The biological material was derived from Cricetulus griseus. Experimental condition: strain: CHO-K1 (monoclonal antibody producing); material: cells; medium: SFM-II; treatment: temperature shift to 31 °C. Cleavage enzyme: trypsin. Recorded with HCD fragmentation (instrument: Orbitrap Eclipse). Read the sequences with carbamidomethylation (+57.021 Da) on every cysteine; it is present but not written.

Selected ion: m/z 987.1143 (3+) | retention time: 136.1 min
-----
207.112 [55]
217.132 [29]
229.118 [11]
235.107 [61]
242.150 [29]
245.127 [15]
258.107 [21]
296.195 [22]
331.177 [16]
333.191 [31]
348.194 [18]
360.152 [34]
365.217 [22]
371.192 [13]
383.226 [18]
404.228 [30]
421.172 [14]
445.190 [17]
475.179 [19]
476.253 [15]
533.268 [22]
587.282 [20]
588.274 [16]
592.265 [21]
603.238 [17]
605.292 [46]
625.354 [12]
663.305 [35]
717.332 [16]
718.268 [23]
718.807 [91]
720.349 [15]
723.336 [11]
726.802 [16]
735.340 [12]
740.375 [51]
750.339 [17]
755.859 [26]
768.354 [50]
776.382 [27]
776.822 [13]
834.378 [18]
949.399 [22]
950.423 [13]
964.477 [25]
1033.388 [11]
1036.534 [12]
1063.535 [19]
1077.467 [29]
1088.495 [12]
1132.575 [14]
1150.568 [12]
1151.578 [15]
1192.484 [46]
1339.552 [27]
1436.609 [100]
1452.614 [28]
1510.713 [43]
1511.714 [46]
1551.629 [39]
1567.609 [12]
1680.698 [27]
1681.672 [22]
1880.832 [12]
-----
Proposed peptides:
1) SYIQEYPVVSIEDPFDQDDWEAWK	99%
Modifications: none | Elemental formula: C137H187N29O45 | Theoretical neutral mass: 2958.3236 Da | Precursor mass error: -0.8 ppm | Explained intensity: 41% | Measured neutral mass: 2958.321 Da | Stretches of unproven order: S1-Y6, P7-I11, D19-W20, W23-K24
Annotated peaks: 1436.609 -> y(11), 718.807 -> y(11)²⁺, 1192.484 -> y(9), 1551.629 -> y(12), 360.152 -> internal DPF, 333.191 -> y(2), 404.228 -> y(3), 1077.467 -> y(8), 1680.698 -> y(13), 1339.552 -> y(10), 718.268 -> internal PFDQDD, 949.399 -> y(7), 296.195 -> internal PVV, 533.268 -> y(4), 475.179 -> internal DPFD, 834.378 -> y(6), 383.226 -> internal PVVS, 603.238 -> internal PFDQD, 445.190 -> internal SIED, 421.172 -> internal QEY, 371.192 -> internal IQE, 1088.495 -> y(18)²⁺, 625.354 -> internal PVVSIE